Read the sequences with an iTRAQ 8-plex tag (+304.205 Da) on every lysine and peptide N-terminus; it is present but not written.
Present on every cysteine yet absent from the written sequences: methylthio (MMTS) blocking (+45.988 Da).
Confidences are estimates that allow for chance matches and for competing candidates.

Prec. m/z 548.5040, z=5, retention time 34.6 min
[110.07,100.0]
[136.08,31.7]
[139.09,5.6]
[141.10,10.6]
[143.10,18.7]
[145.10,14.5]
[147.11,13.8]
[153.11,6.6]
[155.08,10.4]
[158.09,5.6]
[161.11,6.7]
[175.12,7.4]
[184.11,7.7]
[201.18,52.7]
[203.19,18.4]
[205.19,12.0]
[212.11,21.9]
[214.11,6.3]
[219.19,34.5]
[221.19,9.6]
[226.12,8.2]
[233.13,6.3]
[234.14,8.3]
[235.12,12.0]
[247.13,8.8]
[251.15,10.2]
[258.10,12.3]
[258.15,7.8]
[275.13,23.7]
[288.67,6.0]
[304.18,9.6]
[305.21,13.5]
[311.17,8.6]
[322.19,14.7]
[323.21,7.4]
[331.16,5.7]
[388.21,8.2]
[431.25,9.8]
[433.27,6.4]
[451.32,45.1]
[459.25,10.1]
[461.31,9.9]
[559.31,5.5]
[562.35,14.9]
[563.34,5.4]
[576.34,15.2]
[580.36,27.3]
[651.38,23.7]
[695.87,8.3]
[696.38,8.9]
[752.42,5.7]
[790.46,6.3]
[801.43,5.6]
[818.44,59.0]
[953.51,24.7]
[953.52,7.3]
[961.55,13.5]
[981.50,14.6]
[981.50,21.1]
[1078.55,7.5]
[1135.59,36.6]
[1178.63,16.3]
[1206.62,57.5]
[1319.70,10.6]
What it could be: {"RDQNYPGAIAIHHPNVAEK": "confident, 99%"}
Elemental formula: C107[13C]14H192N36[15N]2O34
Precursor error: -1.4 ppm
Explained intensity: 56%
Bonds covered: 13 of 18
Source protein: Protease 1 (P15636)
Precursor neutral mass: 2737.484 Da
Peak labels:
110.07: imm. H
818.44: b4
1206.62: b8
451.32: y1
1135.59: b7
136.08: imm. Y
580.36: y2
953.51: a5
981.50: b5
576.34: b2
562.35: y2-H2O
322.19: int(AIH)
961.55: y6
235.12: int(HP)
1319.70: b9
155.08: int(PG)
251.15: int(IH)
459.25: int(AIHH)
461.31: b1
696.38: b10²⁺ 13C
311.17: int(PNV)
695.87: b10²⁺
226.12: int(PGA)
1078.55: b6
288.67: b2²⁺
752.42: b11²⁺
559.31: b2-NH3
563.34: y2-NH3

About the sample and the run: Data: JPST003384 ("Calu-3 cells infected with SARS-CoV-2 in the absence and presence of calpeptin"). Source species: Homo sapiens. The sample: strain: Calu-3; material: cells. The digesting enzyme was trypsin. The instrument in this experiment was TripleTOF 5600.